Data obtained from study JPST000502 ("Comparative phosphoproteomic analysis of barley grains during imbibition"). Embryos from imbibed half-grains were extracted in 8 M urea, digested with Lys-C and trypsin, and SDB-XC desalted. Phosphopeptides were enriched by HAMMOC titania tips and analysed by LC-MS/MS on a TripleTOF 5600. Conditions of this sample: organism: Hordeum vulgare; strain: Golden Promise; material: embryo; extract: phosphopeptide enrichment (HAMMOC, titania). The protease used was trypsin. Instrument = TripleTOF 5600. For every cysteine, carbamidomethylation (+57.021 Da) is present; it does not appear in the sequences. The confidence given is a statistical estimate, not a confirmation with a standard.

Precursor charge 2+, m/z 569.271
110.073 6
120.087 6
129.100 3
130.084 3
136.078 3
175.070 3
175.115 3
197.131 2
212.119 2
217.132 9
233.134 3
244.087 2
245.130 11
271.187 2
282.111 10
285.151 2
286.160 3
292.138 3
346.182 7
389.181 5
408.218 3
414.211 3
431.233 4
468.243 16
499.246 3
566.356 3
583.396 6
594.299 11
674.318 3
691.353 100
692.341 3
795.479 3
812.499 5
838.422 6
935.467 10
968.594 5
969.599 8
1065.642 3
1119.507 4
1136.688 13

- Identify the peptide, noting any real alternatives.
  DSPFPYQGAR
Confidence: 99%

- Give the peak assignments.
    691.353 y6
  468.243 y8++
  594.299 y5
  245.130 int. PF
  935.467 y8
  282.111 b3-H2O
  217.132 int. PF-CO
  346.182 y6++
  838.422 y7
  389.181 int. PYQ
  431.233 y4
  175.070 a2
  414.211 y4-NH3
  136.078 Y immonium
  175.115 y1
  674.318 y6-NH3

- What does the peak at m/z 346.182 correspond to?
  What appears at m/z 346.182 is y6++, namely the last 6 residues (PYQGAR), charge 2+.

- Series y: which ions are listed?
  y1, y4, y5, y6, y7 and y8.